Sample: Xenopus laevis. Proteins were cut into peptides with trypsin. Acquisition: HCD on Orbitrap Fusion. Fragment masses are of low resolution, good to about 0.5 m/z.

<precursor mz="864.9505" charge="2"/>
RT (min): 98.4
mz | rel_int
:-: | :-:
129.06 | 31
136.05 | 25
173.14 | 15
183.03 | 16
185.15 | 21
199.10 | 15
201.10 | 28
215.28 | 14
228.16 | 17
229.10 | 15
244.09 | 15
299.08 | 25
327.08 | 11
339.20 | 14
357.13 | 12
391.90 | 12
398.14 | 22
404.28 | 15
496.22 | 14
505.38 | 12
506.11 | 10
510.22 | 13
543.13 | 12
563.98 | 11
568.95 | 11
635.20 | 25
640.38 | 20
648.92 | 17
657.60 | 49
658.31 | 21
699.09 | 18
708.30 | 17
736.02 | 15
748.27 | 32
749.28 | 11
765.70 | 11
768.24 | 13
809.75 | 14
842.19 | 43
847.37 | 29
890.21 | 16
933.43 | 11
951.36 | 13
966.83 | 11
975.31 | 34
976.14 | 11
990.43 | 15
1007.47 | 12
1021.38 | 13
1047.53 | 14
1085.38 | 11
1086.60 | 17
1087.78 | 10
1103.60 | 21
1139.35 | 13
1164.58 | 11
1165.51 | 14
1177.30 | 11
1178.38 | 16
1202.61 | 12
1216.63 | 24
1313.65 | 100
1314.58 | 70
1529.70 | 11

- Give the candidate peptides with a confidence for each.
  VTGGTPLQQVLEEVCR
Confidence: high

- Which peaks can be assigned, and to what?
  y11: 1313.65
y11 isotope: 1314.58
y11 2+: 657.60
y8: 975.31
y6: 748.27
y7: 847.37
b2: 201.10
y5: 635.20
y10: 1216.63
b5-H2O: 398.14
y9: 1103.60
b2-H2O: 183.03
a2: 173.14
y8 isotope: 976.14
y6 isotope: 749.28
y4: 506.11